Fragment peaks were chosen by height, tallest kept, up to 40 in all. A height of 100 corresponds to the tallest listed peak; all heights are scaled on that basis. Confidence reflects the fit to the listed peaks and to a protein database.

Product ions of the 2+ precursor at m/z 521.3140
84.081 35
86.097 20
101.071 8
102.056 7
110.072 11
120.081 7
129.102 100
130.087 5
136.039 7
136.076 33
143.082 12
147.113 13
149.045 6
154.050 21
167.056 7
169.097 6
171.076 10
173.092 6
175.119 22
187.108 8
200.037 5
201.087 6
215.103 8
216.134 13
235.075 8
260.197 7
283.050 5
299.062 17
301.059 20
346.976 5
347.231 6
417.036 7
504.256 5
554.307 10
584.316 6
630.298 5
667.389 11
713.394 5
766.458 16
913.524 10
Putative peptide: KFVIHIER [confident, 99%]
PTMs: none; Theoretical neutral mass: 1040.6131 Da; Precursor error: +0.3 ppm; Intensity explained: 29%; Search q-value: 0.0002; Source protein: 50S ribosomal protein L24, chloroplastic (Esi_0091_0005, D7G8N0); Location: 102-109; Organism: Ectocarpus siliculosus; Order not fixed by the main ion series: H5-E7
Peak assignments: 84.081 = immonium K-NH3; 175.119 = y1; 86.097 = immonium L/I; 766.458 = y6; 110.072 = immonium H; 667.389 = y5; 554.307 = y4; 913.524 = y7; 120.081 = immonium F; 102.056 = immonium E

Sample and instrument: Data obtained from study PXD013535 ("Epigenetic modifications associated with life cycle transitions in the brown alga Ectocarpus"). Sample origin: Ectocarpus siliculosus. Experimental condition: strain: Ec32; material: histones from isolated nuclei; extract: acid-extracted histones, SDS-PAGE gel band, protease digest. enzyme=trypsin. Peptides were fragmented with HCD and the spectra were recorded on Q Exactive HF-X.